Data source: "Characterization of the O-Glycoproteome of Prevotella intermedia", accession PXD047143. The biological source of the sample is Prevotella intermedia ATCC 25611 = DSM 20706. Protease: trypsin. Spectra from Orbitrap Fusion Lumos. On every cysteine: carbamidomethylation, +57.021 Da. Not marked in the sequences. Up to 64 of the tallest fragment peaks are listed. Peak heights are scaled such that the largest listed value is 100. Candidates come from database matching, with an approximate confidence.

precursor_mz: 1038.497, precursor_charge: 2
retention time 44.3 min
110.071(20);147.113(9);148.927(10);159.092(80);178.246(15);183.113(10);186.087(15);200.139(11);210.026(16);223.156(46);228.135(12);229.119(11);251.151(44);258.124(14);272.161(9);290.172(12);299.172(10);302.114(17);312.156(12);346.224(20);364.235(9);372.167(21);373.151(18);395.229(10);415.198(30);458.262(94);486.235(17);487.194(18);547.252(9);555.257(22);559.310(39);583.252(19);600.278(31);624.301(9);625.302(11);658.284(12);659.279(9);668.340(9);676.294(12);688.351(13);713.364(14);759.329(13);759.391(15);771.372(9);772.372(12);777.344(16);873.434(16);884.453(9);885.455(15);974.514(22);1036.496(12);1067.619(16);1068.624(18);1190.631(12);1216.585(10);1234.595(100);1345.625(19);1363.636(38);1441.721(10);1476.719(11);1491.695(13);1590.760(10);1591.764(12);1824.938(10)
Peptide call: IDWANIEPTYNAETPAE(me)K
Assignment confidence: 0.90
Calculated monoisotopic mass: 2074.9848 Da
Matched intensity: 64%
Bond coverage: 14 of 17
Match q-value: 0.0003
Precursor neutral mass: 2074.979 Da
Fragment annotation:
110.071(20) unknown;147.113(9) y1;148.927(10) unknown;159.092(80) W immonium;178.246(15) unknown;183.113(10) unknown;186.087(15) int. AN;200.139(11) int. NI-CO;210.026(16) unknown;223.156(46) unknown;228.135(12) int. NI;229.119(11) b2;251.151(44) unknown;258.124(14) int. WA;272.161(9) y2-H2O;290.172(12) y2;299.172(10) int. ANI;302.114(17) int. DW;312.156(12) int. PAE(me);346.224(20) unknown;364.235(9) unknown;372.167(21) int. WAN;373.151(18) int. DWA;395.229(10) unknown;415.198(30) b3;458.262(94) y4;486.235(17) b4;487.194(18) int. DWAN;547.252(9) int. PTYNA;555.257(22) unknown;559.310(39) y5;583.252(19) b5-NH3;600.278(31) b5;624.301(9) unknown;625.302(11) unknown;658.284(12) unknown;659.279(9) unknown;668.340(9) unknown;676.294(12) int. PTYNAE;688.351(13) y6;713.364(14) b6;759.329(13) unknown;759.391(15) y7;771.372(9) unknown;772.372(12) unknown;777.344(16) unknown;873.434(16) y8;884.453(9) unknown;885.455(15) unknown;974.514(22) unknown;1036.496(12) y9;1067.619(16) unknown;1068.624(18) unknown;1190.631(12) unknown;1216.585(10) y11-H2O;1234.595(100) y11;1345.625(19) y12-H2O;1363.636(38) y12;1441.721(10) unknown;1476.719(11) y13;1491.695(13) unknown;1590.760(10) y14;1591.764(12) y14 13C;1824.938(10) unknown